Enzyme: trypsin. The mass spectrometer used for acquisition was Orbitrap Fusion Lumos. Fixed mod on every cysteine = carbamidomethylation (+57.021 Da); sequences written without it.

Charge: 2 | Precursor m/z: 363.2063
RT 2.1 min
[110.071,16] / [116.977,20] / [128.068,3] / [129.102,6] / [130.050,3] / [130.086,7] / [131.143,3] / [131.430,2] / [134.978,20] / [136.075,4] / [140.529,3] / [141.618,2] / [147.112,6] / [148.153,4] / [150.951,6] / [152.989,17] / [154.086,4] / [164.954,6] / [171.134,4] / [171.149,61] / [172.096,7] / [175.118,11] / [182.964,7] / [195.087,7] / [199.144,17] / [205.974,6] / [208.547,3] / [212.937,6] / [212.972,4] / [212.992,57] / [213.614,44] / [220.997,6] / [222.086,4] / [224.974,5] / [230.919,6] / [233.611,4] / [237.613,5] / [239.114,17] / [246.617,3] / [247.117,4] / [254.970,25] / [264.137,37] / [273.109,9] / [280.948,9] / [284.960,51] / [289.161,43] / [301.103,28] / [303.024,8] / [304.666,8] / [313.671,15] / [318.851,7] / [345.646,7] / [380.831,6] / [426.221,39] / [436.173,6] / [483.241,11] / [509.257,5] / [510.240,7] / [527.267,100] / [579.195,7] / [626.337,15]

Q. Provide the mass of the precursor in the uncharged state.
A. Computed: 724.398 Da. Method: (m/z − 1.00728) × 2.

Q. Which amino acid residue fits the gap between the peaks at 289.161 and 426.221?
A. The residue mass of histidine (H) is 137.059, which matches the gap of 137.060.

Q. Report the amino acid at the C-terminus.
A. R, that is, arginine.

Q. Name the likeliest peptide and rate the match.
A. VVTHGGR (95%)

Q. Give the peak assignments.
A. y1+ 175.12; y3+ 289.16; y4+ 426.22; y4++ 213.61; y5+ 527.27; y5++ 264.14; y6+ 626.34; y6++ 313.67; b2+ 199.14; y5-H2O+ 509.26; y5-NH3+ 510.24; y6-H2O++ 304.67; a2+ 171.15; int(HG) 195.09; int(TH) 239.11; Imm-H 110.07

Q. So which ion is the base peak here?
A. m/z 527.267: y5+, the last 5 residues (THGGR), charge 1+.